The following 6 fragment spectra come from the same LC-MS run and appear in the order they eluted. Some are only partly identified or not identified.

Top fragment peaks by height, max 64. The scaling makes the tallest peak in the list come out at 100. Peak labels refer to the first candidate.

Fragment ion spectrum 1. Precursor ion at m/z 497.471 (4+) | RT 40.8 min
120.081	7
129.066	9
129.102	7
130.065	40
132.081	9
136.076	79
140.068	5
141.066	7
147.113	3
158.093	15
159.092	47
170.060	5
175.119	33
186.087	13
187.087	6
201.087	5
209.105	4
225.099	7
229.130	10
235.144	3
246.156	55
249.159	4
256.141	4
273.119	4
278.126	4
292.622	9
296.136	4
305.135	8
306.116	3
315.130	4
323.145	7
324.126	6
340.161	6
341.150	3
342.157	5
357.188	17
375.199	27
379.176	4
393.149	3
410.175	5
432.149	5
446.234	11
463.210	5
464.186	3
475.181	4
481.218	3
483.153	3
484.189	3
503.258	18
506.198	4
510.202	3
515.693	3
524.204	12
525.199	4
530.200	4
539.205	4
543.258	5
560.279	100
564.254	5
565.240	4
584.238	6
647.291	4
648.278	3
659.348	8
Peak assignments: nothing assigned
Sequence: no confident match

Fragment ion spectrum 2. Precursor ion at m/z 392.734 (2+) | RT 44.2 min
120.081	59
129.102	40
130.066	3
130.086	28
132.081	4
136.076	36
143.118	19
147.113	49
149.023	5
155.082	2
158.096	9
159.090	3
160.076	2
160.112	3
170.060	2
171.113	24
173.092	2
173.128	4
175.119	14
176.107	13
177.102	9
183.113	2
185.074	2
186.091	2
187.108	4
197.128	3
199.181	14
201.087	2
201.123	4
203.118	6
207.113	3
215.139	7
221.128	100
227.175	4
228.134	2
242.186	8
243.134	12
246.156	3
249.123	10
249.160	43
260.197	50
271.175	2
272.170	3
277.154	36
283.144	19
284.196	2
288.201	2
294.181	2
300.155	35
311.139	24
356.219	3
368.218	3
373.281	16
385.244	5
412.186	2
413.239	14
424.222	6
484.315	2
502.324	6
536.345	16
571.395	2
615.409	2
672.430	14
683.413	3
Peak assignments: [(147.113, "y(1)"), (260.197, "y(2)"), (373.281, "y(3)"), (502.324, "y(4)"), (412.186, "b(5)"), (129.102, "y(1)-H2O"), (130.086, "y(1)-NH3"), (242.186, "y(2)-H2O"), (484.315, "y(4)-H2O"), (300.155, "int(GEL)"), (356.219, "int(ELL)"), (413.239, "int(GELL)")]
Sequence: GAPGELLK (confident, 98%)
Chemical formula: C35H61N9O11
Protein match: Homeobox protein Hox-B9 (HOXB9, P17482)
Location: 123-130

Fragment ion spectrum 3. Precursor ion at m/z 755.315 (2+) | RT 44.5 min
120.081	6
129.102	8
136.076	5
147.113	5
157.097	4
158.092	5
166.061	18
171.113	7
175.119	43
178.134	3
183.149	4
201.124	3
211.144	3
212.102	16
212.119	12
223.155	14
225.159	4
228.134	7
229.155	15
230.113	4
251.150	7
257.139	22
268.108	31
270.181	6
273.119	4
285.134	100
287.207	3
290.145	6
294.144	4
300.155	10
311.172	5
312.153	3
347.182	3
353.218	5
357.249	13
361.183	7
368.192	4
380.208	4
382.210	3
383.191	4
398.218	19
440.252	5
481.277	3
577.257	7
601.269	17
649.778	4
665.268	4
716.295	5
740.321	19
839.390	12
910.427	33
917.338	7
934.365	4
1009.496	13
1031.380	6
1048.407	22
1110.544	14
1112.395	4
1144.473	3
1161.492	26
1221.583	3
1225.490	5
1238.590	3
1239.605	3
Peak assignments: [(175.119, "y(1)"), (290.145, "y(2)"), (665.268, "y(5)"), (1112.395, "y(8)"), (1225.490, "y(9)"), (285.134, "b(2)"), (398.218, "b(3)"), (158.092, "y(1)-NH3"), (273.119, "y(2)-NH3"), (601.269, "y(5)-CH4SO"), (716.295, "y(6)-CH4SO"), (934.365, "y(7)-CH4SO"), (1048.407, "y(8)-CH4SO"), (1161.492, "y(9)-CH4SO"), (380.208, "b(3)-H2O"), (257.139, "a(2)"), (120.081, "F immonium")]
Sequence: FHINW(diox)DNNM(ox)DR (probable, 85%)
Chemical formula: C63H88N20O22S
Protein match: Histone chaperone ASF1B (ASF1B, Q9NVP2)
Location: 149-159

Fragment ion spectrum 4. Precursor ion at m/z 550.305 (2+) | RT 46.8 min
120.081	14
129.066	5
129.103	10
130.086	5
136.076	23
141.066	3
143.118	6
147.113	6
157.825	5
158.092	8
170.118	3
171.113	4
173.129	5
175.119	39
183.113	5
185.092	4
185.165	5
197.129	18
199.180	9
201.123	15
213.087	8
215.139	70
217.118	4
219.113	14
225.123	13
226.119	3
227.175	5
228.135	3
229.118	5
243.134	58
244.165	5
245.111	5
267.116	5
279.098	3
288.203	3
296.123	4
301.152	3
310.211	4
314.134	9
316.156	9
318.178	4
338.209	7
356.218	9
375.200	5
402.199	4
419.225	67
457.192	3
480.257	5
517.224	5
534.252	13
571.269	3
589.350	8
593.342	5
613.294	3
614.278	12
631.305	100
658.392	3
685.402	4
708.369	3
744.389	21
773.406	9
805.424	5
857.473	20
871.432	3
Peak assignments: [(175.119, "y(1)"), (318.178, "y(2)"), (419.225, "y(3)"), (534.252, "y(4)"), (631.305, "y(5)"), (316.156, "y(5)++"), (744.389, "y(6)"), (857.473, "y(7)"), (243.134, "b(2)"), (356.218, "b(3)"), (158.092, "y(1)-NH3"), (301.152, "y(2)-NH3"), (402.199, "y(3)-NH3"), (517.224, "y(4)-NH3"), (613.294, "y(5)-H2O"), (614.278, "y(5)-NH3"), (225.123, "b(2)-H2O"), (338.209, "b(3)-H2O"), (215.139, "a(2)"), (185.092, "int(PD-CO)"), (199.180, "int(LL-CO)"), (213.087, "int(PD)"), (217.118, "int(TE(me)-CO)"), (227.175, "int(LL)"), (245.111, "int(TE(me))"), (296.123, "int(PDT-H2O)"), (314.134, "int(PDT)"), (457.192, "int(PDTE(me))")]
Sequence: ELLLPDTE(me)R (probable, 90%)
Chemical formula: C48H82N12O17
Protein match: Importin-4 (IPO4, Q8TEX9)
Location: 12-20

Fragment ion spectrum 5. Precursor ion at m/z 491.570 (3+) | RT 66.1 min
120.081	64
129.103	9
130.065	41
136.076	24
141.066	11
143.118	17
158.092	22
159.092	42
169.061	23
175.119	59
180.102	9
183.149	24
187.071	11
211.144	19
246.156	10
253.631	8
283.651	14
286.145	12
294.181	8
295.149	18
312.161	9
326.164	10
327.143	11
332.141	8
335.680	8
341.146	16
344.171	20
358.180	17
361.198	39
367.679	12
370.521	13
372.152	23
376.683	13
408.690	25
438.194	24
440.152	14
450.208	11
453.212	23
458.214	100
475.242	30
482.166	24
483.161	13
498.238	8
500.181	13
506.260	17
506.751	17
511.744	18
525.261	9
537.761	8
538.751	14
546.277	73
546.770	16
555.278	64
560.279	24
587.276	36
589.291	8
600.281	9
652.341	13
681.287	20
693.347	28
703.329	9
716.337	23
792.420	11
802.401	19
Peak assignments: nothing assigned
Sequence: none found

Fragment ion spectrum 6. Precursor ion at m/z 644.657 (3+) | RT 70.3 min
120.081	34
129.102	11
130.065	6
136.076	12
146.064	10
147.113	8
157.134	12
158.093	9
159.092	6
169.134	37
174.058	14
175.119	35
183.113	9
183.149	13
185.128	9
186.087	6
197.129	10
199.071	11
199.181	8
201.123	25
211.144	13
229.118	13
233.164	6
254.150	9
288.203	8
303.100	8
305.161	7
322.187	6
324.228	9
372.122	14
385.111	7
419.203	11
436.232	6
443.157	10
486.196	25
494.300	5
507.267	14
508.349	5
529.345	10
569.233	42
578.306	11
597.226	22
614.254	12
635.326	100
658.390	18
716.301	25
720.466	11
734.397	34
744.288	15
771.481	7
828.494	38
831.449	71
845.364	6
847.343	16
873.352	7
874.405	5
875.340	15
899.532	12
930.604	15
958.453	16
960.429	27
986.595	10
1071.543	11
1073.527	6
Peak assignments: [(175.119, "y(1)"), (322.187, "y(2)"), (436.232, "y(3)"), (507.267, "y(4)"), (578.306, "y(5)"), (635.326, "y(6)"), (734.397, "y(7)"), (831.449, "y(8)"), (874.405, "y(15)++"), (185.128, "b(2)"), (597.226, "b(5)"), (744.288, "b(6)"), (875.340, "b(7)"), (158.093, "y(1)-NH3"), (305.161, "y(2)-NH3"), (419.203, "y(3)-NH3"), (157.134, "a(2)"), (569.233, "a(5)"), (716.301, "a(6)"), (847.343, "a(7)"), (169.134, "int(PV-CO)"), (183.149, "int(LP-CO)"), (186.087, "int(AN)"), (197.129, "int(PV)"), (211.144, "int(LP)"), (254.150, "int(PVG)"), (324.228, "int(ILP)"), (120.081, "F immonium")]
Sequence: LAMQEFMILPVGAANFR plus an aluminium ion in place of three protons (+23.958 Da), site not determined (probable, 90%)
Protein match: Alpha-enolase (ENO1, P06733)
Location: 163-179

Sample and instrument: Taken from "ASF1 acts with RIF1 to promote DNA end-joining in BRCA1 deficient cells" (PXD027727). This one is from Homo sapiens. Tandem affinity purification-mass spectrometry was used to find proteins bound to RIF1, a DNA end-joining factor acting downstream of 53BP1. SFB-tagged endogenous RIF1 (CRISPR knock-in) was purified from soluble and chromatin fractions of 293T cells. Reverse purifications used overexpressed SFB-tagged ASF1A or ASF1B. Proteolytic enzyme: trypsin. Instrument and fragmentation method: Q Exactive HF, HCD.